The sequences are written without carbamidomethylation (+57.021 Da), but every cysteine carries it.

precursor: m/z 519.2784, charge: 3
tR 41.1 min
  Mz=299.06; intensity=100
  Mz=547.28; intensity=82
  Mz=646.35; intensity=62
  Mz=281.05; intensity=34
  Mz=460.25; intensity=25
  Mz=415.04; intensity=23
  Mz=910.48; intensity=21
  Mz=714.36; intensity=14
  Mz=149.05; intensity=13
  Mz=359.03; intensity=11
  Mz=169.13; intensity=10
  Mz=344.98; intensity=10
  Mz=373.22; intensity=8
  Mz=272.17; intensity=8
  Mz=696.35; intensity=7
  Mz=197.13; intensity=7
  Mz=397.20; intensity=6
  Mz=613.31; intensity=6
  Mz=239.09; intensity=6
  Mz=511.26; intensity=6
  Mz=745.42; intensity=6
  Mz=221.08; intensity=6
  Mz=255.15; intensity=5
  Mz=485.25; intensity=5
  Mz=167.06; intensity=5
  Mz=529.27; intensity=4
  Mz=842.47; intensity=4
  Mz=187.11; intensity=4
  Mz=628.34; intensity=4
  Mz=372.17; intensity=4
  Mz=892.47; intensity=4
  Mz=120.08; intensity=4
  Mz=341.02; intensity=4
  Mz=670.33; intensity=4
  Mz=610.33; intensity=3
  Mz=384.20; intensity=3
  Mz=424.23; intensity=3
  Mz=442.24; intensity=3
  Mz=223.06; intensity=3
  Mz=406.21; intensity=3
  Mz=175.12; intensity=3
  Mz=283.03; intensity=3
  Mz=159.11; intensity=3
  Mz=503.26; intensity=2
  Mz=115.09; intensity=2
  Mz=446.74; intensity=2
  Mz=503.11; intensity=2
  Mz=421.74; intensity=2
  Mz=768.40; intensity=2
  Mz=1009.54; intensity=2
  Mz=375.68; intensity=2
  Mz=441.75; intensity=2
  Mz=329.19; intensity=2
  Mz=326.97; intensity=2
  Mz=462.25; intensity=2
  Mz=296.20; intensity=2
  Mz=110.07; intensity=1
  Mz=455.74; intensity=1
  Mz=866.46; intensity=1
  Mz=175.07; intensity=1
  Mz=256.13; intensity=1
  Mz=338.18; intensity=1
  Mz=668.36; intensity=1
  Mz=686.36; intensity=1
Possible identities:
  FSHIQTPVVSSTPR [99%]
Modifications: none; Chemical formula: C69H110N20O21; Monoisotopic mass: 1554.8154 Da; Mass error: -1.3 ppm; Bonds covered: 11 of 13; Source protein: Large ribosomal subunit protein bL35m (MRPL35, Q9NZE8); Position in protein: 46-59; Organism: Homo sapiens; Observed mass: 1554.813 Da; Order not shown by the fragments: F1-H3
Identified fragments:
110.07  immonium H
120.08  immonium F
159.11  int. VS-CO
169.13  int. PV-CO
175.07  int. SS
175.12  y1
187.11  int. VS
197.13  int. PV
255.15  y2-NH3
272.17  y2
296.20  int. PVV
338.18  int. SHI
372.17  b3
373.22  y3
397.20  b7-H2O++
406.21  b7++
421.74  y8++
442.24  y4-H2O
446.74  b8-H2O++
455.74  b8++
460.25  y4
485.25  b4
529.27  y5-H2O
547.28  y5
613.31  b5
628.34  y6-H2O
646.35  y6
686.36  a6
696.35  b6-H2O
714.36  b6
745.42  y7
842.47  y8
892.47  b8-H2O
910.48  b8
1009.54  b9

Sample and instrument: This sample is of Homo sapiens origin. Digest: trypsin. Note that fragmentation was by HCD.